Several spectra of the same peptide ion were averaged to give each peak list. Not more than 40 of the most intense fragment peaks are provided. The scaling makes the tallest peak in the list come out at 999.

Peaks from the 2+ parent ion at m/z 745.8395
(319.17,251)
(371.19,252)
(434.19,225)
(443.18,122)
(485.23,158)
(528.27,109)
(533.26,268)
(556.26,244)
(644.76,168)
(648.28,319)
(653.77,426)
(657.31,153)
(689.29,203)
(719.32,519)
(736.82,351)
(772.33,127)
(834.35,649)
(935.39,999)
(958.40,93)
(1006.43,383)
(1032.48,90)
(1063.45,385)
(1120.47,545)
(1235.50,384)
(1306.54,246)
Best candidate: LAADGGATDADVDSGR (confidence 0.99)
Formula: C58H95N19O27; Matched intensity: 97%; Order taken from the database: S14-R16
What each peak is:
* 935.39 = y9
* 834.35 = y8
* 1120.47 = y12
* 719.32 = y7
* 653.77 = y14^2+
* 1063.45 = y11
* 1235.50 = y13
* 1006.43 = y10
* 736.82 = prec-H2O^2+
* 648.28 = y6
* 533.26 = y5
* 371.19 = b4
* 319.17 = y3
* 1306.54 = y14
* 556.26 = b7
* 434.19 = y4
* 689.29 = y15^2+
* 644.76 = y14-H2O^2+
* 485.23 = b6
* 657.31 = b8
* 772.33 = b9
* 528.27 = a7
* 958.40 = b11

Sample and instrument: The sample was sourced from Zea mays. The method of fragmentation was CID.